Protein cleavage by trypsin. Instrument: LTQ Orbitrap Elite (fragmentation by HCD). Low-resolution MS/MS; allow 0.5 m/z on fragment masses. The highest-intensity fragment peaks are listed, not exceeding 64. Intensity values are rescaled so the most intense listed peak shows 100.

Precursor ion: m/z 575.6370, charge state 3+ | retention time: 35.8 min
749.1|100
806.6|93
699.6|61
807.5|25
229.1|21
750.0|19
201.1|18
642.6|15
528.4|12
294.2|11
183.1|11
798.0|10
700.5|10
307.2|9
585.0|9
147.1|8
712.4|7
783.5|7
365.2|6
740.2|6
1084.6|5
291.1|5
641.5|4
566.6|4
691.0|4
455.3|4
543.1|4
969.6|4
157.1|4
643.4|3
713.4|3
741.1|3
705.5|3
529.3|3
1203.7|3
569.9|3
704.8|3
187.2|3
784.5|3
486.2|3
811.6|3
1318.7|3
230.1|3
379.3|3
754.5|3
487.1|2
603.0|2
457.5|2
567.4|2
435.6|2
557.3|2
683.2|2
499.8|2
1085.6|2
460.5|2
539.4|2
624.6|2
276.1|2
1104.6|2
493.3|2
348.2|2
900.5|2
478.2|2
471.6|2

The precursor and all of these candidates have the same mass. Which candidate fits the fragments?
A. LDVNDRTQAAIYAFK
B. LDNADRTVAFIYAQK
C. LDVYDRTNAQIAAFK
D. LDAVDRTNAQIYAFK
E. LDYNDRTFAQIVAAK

A fits best.

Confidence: 0.99
Fragment ions:
147.1	y(1)+
183.1	y(3)++
201.1	a(2)+
229.1	b(2)+
294.2	y(2)+
365.2	y(3)+
528.4	y(4)+
543.1	b(10)++
557.3	b(5)+
585.0	y(10)++
641.5	y(5)+
642.6	y(11)++
699.6	y(12)++
712.4	y(6)+
749.1	y(13)++
783.5	y(7)+
784.5	y(7)+ isotope
806.6	y(14)++
1084.6	b(10)+
1085.6	b(10)+ isotope